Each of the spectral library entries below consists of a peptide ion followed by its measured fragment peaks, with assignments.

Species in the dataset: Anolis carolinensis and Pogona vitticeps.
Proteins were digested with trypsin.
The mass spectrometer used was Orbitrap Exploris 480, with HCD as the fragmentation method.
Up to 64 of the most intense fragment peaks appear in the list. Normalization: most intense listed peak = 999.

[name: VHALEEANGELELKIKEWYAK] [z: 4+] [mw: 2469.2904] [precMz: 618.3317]
# mz	RA	Annotation
110.072	198	imm(H)
127.087	399
129.103	724	y1-18
130.050	160
130.087	177	y1-17
136.076	207	imm(Y)
147.113	307	y1
157.134	298	int. AL-28
166.062	213
172.073	130	int. NG
185.129	157	int. AL
186.088	126	int. AN
187.072	118	int. GE
212.104	184
215.140	229	int. LE-28
218.151	325	y2
220.109	172
237.136	676	b2
241.083	98
242.187	97	int. LK
243.136	254	int. LE
301.115	110	int. NGE
308.173	579	b3
340.175	101	b6^2
381.216	198	y3
421.258	331	b4
456.631	284
474.283	105	y11^3
533.311	114	y8^2
550.302	601	b5
567.298	150	y4
580.278	116
589.853	313	y9^2
590.365	218
645.370	200	y10-18^2
651.338	150
654.374	380	y10^2
660.324	301
669.332	117
679.342	999	b6
696.340	221	y5
710.915	888	y11^2
722.390	103	a7
732.378	99	b7-18
750.381	421	b7
766.428	113	y12-18^2
775.440	257	y12^2
803.947	755	y13^2
824.440	377	y6
843.455	154
852.450	244	y14-17^2
860.971	482	y14^2
887.979	134	b16^2
896.486	107	y15^2
896.983	152	y15^2 13C
908.336	155
919.504	104	y7-18
921.457	102	b9
937.518	403	y7
952.484	143	y16-17^2
961.532	113
1065.611	230	y8
1178.702	148	y9
1179.683	103
Estimated confidence: confident

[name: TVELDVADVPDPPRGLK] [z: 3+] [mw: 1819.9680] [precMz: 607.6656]
# mz	RA	Annotation
110.072	37
120.082	32
127.087	33
128.108	34
129.103	142	y1-18
130.087	27	y1-17
136.076	31
147.113	35	y1
155.082	23
155.119	23
173.129	820	a2
187.108	51	int. DV-28
197.129	36	int. VP
198.125	20
201.124	301	b2
213.088	65	int. PD
215.103	54	int. DV
215.140	48
225.124	29
226.096	26
226.122	29
229.119	45	int. VE
243.140	20
286.141	78	int. DVA
312.157	25	b3-18
328.186	26	int. LDV
330.167	80	b3
334.217	173	y6^2
340.150	72	int. ELD-18
358.161	76	int. ELD
401.170	87	int. DVAD
411.225	30
415.179	20
439.221	52
440.261	76	y8^2
457.232	41	int. VELD
489.791	28	y9^2
500.238	41
514.249	42
528.270	27
539.331	46
558.281	29	b5
570.372	26	y5
583.326	32
613.315	22
625.287	22
632.368	22
643.297	78
649.424	20
650.405	23	y6-17
667.426	999	y6
689.872	49	y13^2
714.411	20
742.363	70
746.409	44	y14^2
782.446	36
810.936	30	y15^2
811.436	40	y15^2 13C
815.482	33
879.507	294	y8
978.573	44	y9
1093.605	43	y10
1164.634	70	y11
1165.620	25
Estimated confidence: confident